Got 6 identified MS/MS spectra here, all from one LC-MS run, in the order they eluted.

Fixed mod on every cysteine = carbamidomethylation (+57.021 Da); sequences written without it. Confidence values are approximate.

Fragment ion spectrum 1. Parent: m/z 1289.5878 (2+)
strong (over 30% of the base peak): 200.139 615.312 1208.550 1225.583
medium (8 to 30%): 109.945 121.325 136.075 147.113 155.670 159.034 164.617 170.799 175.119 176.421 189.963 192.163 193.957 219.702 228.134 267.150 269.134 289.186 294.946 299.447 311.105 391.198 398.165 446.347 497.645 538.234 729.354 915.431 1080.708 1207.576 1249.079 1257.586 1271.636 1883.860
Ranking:
#1 NIYM(ox)VQFHNENKEWNPNDAAK (prob. 90%)
Identified fragments: Y immonium 136.075, y1 147.113, a2 200.139, b2 228.134, y3 289.186, b3 391.198, int PNDA 398.165, b4 538.234, y6 615.312, y7 729.354, y8 915.431, precursor-CH4SO 2+ 1257.586

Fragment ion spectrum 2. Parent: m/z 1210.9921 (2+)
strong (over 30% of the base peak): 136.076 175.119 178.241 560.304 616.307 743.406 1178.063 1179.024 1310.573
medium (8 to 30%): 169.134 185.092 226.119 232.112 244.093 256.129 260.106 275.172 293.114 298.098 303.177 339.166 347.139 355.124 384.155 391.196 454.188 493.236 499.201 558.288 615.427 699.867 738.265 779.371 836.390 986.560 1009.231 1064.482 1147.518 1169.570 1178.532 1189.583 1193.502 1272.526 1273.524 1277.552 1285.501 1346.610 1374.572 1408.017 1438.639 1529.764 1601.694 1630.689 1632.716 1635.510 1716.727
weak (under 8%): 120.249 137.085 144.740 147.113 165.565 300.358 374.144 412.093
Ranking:
#1 GYYEQDYQYM(ox)NNGYPQTDR (prob. 90%)
Identified fragments: Y immonium 136.076, y1 175.119, b3 384.155, y3 391.196, y5 616.307, b6-H2O 738.265, y6 779.371, y7 836.390, y9 1064.482, y10-CH4SO 1147.518, y10-H2O 1193.502, y11-CH4SO 1310.573, y11 1374.572, y12-CH4SO 1438.639, y13-CH4SO 1601.694, y14-CH4SO 1716.727

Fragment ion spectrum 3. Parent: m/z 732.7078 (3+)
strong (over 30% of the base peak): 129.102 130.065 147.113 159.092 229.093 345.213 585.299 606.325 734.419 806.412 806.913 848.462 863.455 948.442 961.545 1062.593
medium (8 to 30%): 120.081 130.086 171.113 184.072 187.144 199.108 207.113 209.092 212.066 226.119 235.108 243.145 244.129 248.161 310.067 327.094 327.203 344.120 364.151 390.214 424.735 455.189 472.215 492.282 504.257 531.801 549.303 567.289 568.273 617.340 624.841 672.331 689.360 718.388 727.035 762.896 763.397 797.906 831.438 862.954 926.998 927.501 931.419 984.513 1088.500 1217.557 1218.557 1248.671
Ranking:
#1 NNDKISFEWTINKGGFPTK (prob. 99%)
Identified fragments: F immonium 120.081, y1-H2O 129.102, y1-NH3 130.086, y1 147.113, W immonium 159.092, int PT-CO 171.113, int PT 199.108, int SF-CO 207.113, b2-NH3 212.066, b2 229.093, int SF 235.108, int NK 243.145, int DK 244.129, y2 248.161, b3-NH3 327.094, y3-H2O 327.203, b3 344.120, y3 345.213, int SFE 364.151, int KGGF 390.214, y8 2+ 424.735, b4-NH3 455.189, b4 472.215, y4 492.282, y10 2+ 531.801, y5 549.303, b5-H2O 567.289, b5-NH3 568.273, b5 585.299, y6 606.325, y11 2+ 624.841, b6 672.331, y12 2+ 689.360, precursor-NH3 3+ 727.035, y7 734.419, y13 2+ 762.896, y13 2+ iso1 763.397, y14 2+ 806.412, y14 2+ iso1 806.913, y8-NH3 831.438, y8 848.462, y15 2+ 862.954, y15 2+ iso1 863.455, y16 2+ 926.998, y16 2+ iso1 927.501, b8-NH3 931.419, b8 948.442, y9 961.545, y17 2+ 984.513, y10 1062.593, b10-H2O 1217.557, b10-H2O iso1 1218.557, y11 1248.671

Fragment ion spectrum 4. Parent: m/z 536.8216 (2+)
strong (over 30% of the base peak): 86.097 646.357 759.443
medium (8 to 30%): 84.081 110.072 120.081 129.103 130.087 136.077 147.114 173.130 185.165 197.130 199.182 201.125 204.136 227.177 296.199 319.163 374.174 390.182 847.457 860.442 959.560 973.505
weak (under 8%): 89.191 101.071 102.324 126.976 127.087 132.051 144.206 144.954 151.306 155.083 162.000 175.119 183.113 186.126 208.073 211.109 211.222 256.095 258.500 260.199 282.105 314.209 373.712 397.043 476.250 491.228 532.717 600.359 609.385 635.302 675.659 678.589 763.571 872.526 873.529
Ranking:
#1 LSLLGINNTK (prob. 99%)
Identified fragments: K-NH3 immonium 84.081, L/I immonium 86.097, y1-H2O 129.103, y1-NH3 130.087, y1 147.114, a2 173.130, b2-H2O 183.113, int LL-CO 199.182, b2 201.125, int LL 227.177, b3-H2O 296.199, b3 314.209, y4 476.250, y6 646.357, y7 759.443, y8 872.526, y8 iso1 873.529, y9 959.560

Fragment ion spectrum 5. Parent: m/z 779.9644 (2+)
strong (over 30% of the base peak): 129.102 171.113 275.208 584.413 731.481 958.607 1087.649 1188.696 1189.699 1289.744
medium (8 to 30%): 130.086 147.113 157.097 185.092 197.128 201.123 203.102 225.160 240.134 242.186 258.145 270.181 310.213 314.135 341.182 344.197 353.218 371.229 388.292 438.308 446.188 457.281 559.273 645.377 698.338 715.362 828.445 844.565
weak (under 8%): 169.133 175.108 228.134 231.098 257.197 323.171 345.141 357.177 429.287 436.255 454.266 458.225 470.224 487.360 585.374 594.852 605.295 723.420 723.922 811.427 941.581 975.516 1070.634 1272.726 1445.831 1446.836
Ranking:
#1 IGVTTENIFPVIKK (prob. 99%)
Identified fragments: y1-H2O 129.102, y1-NH3 130.086, y1 147.113, int GV 157.097, int PV-CO 169.133, b2 171.113, int TT-CO 175.108, int TT-H2O 185.092, int PV 197.128, int VT 201.123, int TT 203.102, int NI 228.134, int TE 231.098, int GVT-H2O 240.134, a3 242.186, y2-H2O 257.197, int GVT 258.145, b3 270.181, y2 275.208, int PVI 310.213, int FPV 344.197, int TEN 345.141, b4-H2O 353.218, int ENI 357.177, b4 371.229, y3 388.292, int PVIK 438.308, int TTEN 446.188, b5-H2O 454.266, int IFPV 457.281, int TENI 458.225, y4 487.360, y5 584.413, y10 2+ 594.852, y11 2+ 645.377, b7-NH3 698.338, b7 715.362, y13 2+ 723.420, y13 2+ iso1 723.922, y6 731.481, b8 828.445, y7 844.565, y8-NH3 941.581, y8 958.607, b9 975.516, y9 1087.649, y10 1188.696, y10 iso1 1189.699, y11-NH3 1272.726, y11 1289.744, y13 1445.831, y13 iso1 1446.836

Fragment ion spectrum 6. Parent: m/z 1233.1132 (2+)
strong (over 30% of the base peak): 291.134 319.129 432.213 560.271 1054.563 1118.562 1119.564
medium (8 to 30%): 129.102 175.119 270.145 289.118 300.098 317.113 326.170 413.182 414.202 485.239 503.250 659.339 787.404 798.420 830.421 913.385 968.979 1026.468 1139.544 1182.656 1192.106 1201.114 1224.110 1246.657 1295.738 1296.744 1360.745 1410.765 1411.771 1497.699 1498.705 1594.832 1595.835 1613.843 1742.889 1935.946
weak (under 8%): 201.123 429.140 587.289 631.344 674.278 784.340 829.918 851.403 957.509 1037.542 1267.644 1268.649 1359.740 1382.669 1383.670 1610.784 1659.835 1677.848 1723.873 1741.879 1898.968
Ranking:
#1 ISSLEPDLIDDKLIEYCAQSR (prob. 90%)
Identified fragments: y1 175.119, b2 201.123, b3-H2O 270.145, y6 784.340, y7 913.385, y8 1026.468, y9 1139.544, precursor-H2O 2+ 1224.110, y10 1267.644, y10 iso1 1268.649, y11 1382.669, y11 iso1 1383.670, y12 1497.699, y12 iso1 1498.705, y13 1610.784, y14 1723.873, y16 1935.946

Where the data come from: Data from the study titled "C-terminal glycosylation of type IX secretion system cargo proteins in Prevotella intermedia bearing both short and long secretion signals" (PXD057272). Sample organism: Prevotella intermedia ATCC 25611 = DSM 20706. Sample conditions: strain: ATCC 25611; medium: brain-heart infusion and tryptic soy broth with hemin, vitamin K and cysteine; time: 24 h growth. Enzymatic digestion was performed using trypsin. Recorded on Orbitrap Fusion Lumos.